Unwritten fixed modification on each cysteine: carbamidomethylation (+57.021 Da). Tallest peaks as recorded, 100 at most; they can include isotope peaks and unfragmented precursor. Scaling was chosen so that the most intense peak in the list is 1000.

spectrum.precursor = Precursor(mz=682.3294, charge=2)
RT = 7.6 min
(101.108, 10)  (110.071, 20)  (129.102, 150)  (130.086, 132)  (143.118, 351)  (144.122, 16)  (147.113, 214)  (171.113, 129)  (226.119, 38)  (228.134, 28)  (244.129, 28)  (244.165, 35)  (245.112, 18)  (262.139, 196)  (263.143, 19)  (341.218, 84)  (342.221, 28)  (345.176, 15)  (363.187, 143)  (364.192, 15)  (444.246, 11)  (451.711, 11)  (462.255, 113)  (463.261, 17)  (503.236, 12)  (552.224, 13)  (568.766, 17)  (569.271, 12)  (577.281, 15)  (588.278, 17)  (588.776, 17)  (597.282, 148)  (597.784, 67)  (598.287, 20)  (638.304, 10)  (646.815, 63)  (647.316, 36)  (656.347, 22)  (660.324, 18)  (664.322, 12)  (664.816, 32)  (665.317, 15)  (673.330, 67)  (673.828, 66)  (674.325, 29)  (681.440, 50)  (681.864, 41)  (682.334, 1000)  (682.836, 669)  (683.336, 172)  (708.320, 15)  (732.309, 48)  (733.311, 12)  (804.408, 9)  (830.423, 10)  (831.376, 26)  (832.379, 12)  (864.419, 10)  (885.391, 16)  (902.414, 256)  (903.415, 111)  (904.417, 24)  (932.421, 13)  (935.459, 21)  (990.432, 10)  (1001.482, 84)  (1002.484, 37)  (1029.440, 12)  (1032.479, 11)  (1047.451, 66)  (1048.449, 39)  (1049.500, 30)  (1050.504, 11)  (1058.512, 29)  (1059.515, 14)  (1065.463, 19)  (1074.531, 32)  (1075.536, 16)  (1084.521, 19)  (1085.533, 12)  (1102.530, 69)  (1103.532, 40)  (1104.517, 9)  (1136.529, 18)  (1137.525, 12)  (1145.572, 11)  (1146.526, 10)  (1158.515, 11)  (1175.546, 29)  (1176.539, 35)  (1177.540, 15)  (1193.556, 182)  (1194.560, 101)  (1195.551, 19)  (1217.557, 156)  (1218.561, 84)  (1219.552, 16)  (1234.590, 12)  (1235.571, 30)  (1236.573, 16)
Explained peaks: 147.113 [y1 +K]; 262.139 [y2 +D]; 363.187 [y3 +T]; 462.255 [y4 +V]; 577.281 [y5 +D]; 708.320 [y6 +M]; 864.419 [y7 +R]; 935.459 [y8 +A]; 1049.500 [y9 +N]; 1136.529 [y10 +S]; 568.766 [y10 2+]; 1193.556 [y11 +G]; 597.282 [y11 2+]; 646.815 [y12 2+ +V]; 171.113 [b2 +AV]; 228.134 [b3 +G]; 656.347 [b7]; 902.414 [b9 +MD]; 451.711 [b9 2+]; 1001.482 [b10 +V]; 1102.530 [b11 +T]; 1217.557 [b12 +D]; 129.102 [y1-H2O]; 130.086 [y1-NH3]; 244.129 [y2-H2O]; 245.112 [y2-NH3]; 345.176 [y3-H2O]; 444.246 [y4-H2O]; 1032.479 [y9-NH3]; 1175.546 [y11-H2O]; 1176.539 [y11-NH3]; 588.278 [y11-H2O 2+]; 638.304 [y12-NH3 2+]; 885.391 [b9-NH3]; 1084.521 [b11-H2O]; 143.118 [a2]; 1074.531 [a11]; 673.330 [precursor-H2O 2+]; 682.334 [precursor 2+]; 101.108 [imm(K)]; 144.122 [a2 13C]; 263.143 [y2 13C]; 364.192 [y3 13C]; 463.261 [y4 13C]; 569.271 [y10 2+ 13C]; 588.776 [y11-H2O 2+ 13C]; 597.784 [y11 2+ 13C]; 598.287 [y11 2+ 13C2]; 647.316 [y12 2+ 13C]; 673.828 [precursor-H2O 2+ 13C]; 674.325 [precursor-H2O 2+ 13C2]; 682.836 [precursor 2+ 13C]; 683.336 [precursor 2+ 13C2]; 903.415 [b9 13C]; 904.417 [b9 13C2]; 1002.484 [b10 13C]; 1050.504 [y9 13C]; 1075.536 [a11 13C]; 1085.533 [b11-H2O 13C]; 1103.532 [b11 13C]; 1137.525 [y10 13C]; 1177.540 [y11-NH3 13C]; 1194.560 [y11 13C]; 1218.561 [b12 13C]
First choice: AVGSNARMDVTDK [90%]
Error: -8.7 ppm | Matched intensity: 87% | Bond coverage: 12 of 12 | Protein match: Protein-glutamine gamma-glutamyltransferase E (TGM3, Q08188) | Residues: 427-439

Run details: Organism of origin: Homo sapiens. Recorded for this sample: method: Q Exactive, LC-MS/MS. Enzyme: trypsin. Which fragmentation method? HCD.